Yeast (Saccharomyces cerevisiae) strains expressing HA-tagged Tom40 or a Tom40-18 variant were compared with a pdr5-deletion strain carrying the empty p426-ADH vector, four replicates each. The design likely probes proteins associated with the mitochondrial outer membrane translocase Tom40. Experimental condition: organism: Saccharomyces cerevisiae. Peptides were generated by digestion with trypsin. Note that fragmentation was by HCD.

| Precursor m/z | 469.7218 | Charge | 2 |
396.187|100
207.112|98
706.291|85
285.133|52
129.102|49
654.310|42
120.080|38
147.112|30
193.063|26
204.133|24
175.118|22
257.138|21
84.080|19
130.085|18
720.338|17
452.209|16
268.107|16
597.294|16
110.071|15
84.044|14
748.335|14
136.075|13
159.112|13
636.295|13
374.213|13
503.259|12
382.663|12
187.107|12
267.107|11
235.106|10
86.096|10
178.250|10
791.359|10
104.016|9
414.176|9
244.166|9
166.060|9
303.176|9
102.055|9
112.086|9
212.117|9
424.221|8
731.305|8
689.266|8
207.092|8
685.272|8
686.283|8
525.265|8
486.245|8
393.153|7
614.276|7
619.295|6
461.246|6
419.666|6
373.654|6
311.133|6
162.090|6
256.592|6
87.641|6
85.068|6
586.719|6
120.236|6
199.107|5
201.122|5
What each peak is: 147.11 y1; 204.13 y2; 424.22 y4; 525.27 y5; 654.31 y6; 791.36 y7; 396.19 y7^2; 285.13 b2; 414.18 b3; 129.10 y1-H2O; 130.09 y1-NH3; 187.11 y2-NH3; 636.30 y6-H2O; 257.14 a2; 84.04 immonium E-H2O; 84.08 immonium K-NH3; 102.06 immonium E; 110.07 immonium H; 120.08 immonium F; 136.08 immonium Y
Proposed peptide: FHETGYGK [0.99]
Molecular formula: C43H59N11O13; Mass error: -0.4 ppm; Matched intensity: 46%; Cleavages seen: 6 of 7; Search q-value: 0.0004; Neutral mass: 937.429 Da; Order not fixed by the main ion series: G5-Y6